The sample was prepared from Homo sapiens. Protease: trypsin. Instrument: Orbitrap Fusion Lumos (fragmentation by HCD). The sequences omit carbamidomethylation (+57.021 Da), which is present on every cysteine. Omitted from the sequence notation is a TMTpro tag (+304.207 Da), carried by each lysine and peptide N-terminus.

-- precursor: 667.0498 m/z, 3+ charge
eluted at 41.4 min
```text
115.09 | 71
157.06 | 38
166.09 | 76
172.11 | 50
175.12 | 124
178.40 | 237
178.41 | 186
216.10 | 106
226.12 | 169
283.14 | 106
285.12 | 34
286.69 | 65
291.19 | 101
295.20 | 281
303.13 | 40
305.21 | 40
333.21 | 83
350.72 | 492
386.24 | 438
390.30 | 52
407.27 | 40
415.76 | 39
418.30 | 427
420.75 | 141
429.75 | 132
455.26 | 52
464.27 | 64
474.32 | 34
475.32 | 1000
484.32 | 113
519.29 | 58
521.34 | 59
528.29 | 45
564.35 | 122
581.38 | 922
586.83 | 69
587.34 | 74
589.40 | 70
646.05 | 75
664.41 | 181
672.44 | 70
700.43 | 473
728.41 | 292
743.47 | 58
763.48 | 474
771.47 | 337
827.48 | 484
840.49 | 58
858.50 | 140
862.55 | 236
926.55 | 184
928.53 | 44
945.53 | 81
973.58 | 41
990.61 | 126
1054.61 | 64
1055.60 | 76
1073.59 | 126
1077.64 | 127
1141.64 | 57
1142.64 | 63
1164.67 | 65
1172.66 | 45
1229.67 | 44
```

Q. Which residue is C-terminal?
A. R, arginine.

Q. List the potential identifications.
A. LGPQASSQVVM[+15.9949]PPLVR, probability 99%

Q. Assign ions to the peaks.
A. {"175.12": "y1", "484.32": "y4", "581.38": "y5", "291.19": "y5(2+)", "728.41": "y6", "827.48": "y7", "926.55": "y8", "1054.61": "y9", "1141.64": "y10", "418.30": "b1", "475.32": "b2", "700.43": "b4", "771.47": "b5", "858.50": "b6", "945.53": "b7", "1073.59": "b8", "1172.66": "b9", "564.35": "y5-NH3", "664.41": "y6-CH4SO", "763.48": "y7-CH4SO", "862.55": "y8-CH4SO", "990.61": "y9-CH4SO", "519.29": "y9-NH3(2+)", "1077.64": "y10-CH4SO", "1164.67": "y11-CH4SO", "840.49": "b6-H2O", "390.30": "a1", "672.44": "a4", "743.47": "a5", "216.10": "int. SQ", "226.12": "int. PQ", "283.14": "int. GPQ", "285.12": "int. SSQ-H2O", "303.13": "int. SSQ", "407.27": "int. PPLV", "305.21": "whole tag", "1055.60": "y9 13C", "1142.64": "y10 13C"}

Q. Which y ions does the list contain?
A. y1, y4, y5, y6, y7, y8, y9 and y10.

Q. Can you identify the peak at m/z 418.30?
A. m/z 418.30 represents b1, namely the first residue (L), charge 1+.